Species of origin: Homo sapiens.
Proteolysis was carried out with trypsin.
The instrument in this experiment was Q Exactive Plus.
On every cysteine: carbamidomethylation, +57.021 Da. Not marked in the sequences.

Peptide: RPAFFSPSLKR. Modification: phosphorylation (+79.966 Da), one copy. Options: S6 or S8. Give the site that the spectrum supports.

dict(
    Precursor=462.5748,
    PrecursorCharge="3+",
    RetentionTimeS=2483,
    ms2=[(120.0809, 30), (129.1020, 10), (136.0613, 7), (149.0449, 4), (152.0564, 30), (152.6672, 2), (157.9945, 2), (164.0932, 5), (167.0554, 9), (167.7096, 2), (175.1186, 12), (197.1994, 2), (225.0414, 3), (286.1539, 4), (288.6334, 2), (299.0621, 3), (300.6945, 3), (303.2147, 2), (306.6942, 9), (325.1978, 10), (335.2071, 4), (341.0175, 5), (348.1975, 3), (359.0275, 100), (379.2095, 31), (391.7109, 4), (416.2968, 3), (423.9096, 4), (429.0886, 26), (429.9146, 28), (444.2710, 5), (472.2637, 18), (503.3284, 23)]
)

The peptide is RPAFFS(+79.97)PSLKR; the site is S6. Evidence: y5++ at 300.6945 and y4 at 503.3284. Fits S6. Does not fit S8.

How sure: 98%
Labelled peaks: 120.0809 imm. F, 175.1186 y1, 300.6945 y5++, 303.2147 y2, 325.1978 b3, 335.2071 y6-H3PO4++, 416.2968 y3, 429.9146 precursor-H3PO4+++, 444.2710 a4, 472.2637 b4, 503.3284 y4